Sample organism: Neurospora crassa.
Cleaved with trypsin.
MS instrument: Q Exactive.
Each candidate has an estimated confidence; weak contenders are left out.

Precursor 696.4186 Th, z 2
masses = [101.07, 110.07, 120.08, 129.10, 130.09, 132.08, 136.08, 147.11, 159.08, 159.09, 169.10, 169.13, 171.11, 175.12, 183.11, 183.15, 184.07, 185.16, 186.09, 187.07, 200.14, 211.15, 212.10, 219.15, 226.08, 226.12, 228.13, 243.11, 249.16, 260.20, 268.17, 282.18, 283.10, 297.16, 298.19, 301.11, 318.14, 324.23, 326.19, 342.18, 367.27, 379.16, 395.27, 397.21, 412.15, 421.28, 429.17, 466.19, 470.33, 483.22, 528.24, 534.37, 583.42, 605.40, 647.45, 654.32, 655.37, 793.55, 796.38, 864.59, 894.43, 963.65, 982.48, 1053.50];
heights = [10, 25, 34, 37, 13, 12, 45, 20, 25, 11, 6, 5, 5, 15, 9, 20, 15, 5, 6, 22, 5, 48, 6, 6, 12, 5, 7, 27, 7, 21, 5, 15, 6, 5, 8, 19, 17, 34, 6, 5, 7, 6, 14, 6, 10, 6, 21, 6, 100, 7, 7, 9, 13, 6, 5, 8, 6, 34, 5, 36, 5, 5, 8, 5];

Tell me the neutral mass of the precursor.
Neutral mass = 2 × (m/z − 1.00728) = 1390.823 Da.

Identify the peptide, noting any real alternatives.
1. DANQVAPLLPLIK (prob. 99%)

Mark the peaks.
470.33 y4, 129.10 y1-H2O, 864.59 y8, 793.55 y7, 324.23 PLL internal, 159.08 a2, 187.07 b2, 260.20 y2, 429.17 b4, 147.11 y1, 301.11 b3, 282.18 APL internal, 395.27 APLL internal, 130.09 y1-NH3, 583.42 y5, 101.07 immonium Q, 412.15 b4-NH3, 534.37 PLLPL internal, 528.24 b5, 421.28 PLLP internal, 283.10 b3-H2O, 647.45 PLLPLI internal, 268.17 VAP internal, 342.18 NQV internal

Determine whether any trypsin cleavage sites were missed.
None present.

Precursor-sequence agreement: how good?
The computed m/z is 696.4165; the error is therefore +3.0 ppm.

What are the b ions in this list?
b2, b3, b4 and b5.

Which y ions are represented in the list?
y1, y2, y4, y5, y7 and y8.